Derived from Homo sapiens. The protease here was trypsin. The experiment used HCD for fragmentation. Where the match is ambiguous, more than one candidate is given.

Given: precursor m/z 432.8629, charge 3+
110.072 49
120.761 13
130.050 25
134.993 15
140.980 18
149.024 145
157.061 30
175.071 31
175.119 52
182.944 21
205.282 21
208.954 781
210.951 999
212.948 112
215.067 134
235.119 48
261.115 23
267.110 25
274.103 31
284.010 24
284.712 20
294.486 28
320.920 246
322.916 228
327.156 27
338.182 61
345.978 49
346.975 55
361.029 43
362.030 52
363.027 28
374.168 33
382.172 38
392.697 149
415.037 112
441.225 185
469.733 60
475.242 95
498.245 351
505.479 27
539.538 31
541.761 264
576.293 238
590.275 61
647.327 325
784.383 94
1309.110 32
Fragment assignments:
y1 +R: 175.12
y2 +Y: 338.18
y3 +H: 475.24
y4 +T: 576.29
y5 +A: 647.33
y6 +H: 784.38
y6^2: 392.70
y7^2 +P: 441.23
y8^2 +G: 469.73
y9^2 +G: 498.25
y10^2 +S: 541.76
b2 +(ac)-GD: 215.07
y11-H2O^2: 590.28
a3: 274.10
imm(H): 110.07
Likeliest peptide: (ac)-GDSGGPHATHYR
Match probability: 99%
Mods: acetylation on the N-terminus
Share of listed intensity explained: 39%
From protein: Coagulation factor VII (F7, P08709)
Protein positions: 402-413
Order not shown by the fragments: G1-D2